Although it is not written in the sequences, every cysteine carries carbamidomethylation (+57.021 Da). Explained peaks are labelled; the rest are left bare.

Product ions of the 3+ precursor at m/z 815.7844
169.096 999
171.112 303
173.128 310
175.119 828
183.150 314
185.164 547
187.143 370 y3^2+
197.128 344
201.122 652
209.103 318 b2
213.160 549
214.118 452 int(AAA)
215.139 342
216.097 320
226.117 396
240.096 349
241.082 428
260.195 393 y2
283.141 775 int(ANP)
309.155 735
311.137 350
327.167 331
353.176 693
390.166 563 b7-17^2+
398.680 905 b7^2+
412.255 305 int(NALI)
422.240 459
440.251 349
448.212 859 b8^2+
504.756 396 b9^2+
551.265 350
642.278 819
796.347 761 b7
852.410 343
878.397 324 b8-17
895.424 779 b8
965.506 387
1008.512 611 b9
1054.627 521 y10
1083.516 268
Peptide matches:
  HAAANCK[Carbamyl]VLVVANPANTNALILK, 40%
Neutral mass: 2444.331 Da

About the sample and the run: Proteins were subjected to digestion with trypsin. The technique used to fragment the peptides was HCD.